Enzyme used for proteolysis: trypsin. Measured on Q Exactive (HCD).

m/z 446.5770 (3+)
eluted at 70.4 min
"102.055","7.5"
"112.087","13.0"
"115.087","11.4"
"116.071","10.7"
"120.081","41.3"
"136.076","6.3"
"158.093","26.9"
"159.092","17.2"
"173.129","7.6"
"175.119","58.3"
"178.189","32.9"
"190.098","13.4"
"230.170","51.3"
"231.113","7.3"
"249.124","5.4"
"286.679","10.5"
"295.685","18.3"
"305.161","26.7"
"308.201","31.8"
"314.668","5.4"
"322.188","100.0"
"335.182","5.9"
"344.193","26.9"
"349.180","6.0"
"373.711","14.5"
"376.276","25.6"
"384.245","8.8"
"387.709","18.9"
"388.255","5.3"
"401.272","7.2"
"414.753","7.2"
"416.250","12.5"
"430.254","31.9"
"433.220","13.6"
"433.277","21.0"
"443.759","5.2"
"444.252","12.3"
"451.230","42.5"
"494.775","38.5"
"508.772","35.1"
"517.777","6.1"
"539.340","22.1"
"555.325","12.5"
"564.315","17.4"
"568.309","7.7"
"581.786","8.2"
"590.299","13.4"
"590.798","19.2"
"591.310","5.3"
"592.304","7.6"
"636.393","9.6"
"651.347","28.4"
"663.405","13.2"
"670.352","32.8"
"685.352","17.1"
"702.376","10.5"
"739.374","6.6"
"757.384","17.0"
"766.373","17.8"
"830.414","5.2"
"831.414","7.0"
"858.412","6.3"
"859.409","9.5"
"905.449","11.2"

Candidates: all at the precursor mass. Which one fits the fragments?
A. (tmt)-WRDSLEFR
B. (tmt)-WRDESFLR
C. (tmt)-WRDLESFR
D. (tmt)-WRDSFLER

Candidate A. Compare the matched b and y ions: 12 for A, 6 for B, 8 for C and 9 for D.

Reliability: very high
Fragment ions: y1 (175.119), y2 (322.188), y3 (451.230), y4 (564.315), y5 (651.347), y6 (766.373), b1 (416.250), b2++ (286.679), b3++ (344.193), b4++ (387.709), b5++ (444.252), b6++ (508.772), y1-NH3 (158.093), y2-NH3 (305.161), y3-H2O (433.220), y7-NH3 (905.449), b2-NH3 (555.325), b3-NH3 (670.352), b4-NH3 (757.384), a1 (388.255), immonium E (102.055), immonium R-NH3 (112.087), immonium F (120.081), immonium W (159.092), intact tag (230.170)